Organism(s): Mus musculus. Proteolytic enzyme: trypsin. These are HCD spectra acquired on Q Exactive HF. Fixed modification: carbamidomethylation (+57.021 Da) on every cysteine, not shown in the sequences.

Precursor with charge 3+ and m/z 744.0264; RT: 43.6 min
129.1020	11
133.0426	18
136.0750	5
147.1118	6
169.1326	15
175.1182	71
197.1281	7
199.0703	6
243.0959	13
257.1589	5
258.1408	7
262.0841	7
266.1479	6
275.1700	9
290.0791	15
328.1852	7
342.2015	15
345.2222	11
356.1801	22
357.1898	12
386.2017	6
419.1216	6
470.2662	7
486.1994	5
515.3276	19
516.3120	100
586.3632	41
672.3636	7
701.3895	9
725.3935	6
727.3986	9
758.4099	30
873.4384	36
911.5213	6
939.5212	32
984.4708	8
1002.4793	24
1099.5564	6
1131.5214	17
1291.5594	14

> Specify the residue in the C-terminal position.
Residue: arginine (R).

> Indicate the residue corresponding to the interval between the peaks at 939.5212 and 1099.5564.
A gap of 160.0352 fits cysteine (C) with carbamidomethylation, residue mass 160.0306.

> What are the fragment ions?
133.04 = immonium C(cam); 169.13 = internal PV-28; 175.12 = y1; 197.13 = internal PV; 262.08 = internal CE-28; 290.08 = internal CE; 345.22 = y3; 386.20 = internal GISQ; 419.12 = internal CEE; 470.27 = b10^2; 486.20 = internal PVCE; 515.33 = y5; 586.36 = y6; 672.36 = b7; 701.39 = y7; 725.39 = b8-18; 758.41 = y8; 873.44 = y9; 911.52 = a10; 939.52 = b10; 984.47 = y10-18; 1002.48 = y10; 1099.56 = b11; 1131.52 = y11; 1291.56 = y12

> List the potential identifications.
#1 KGISQTGAPVCEEDGDAGLGIR	very high, 99%

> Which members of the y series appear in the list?
y1, y3, y5, y6, y7, y8, y9, y10, y11 and y12.

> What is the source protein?
TP53-binding protein 1 (Tp53bp1, P70399), residues 1362 to 1383; it is shared, with other genes numbering 1.

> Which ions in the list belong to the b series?
b7, b10 and b11.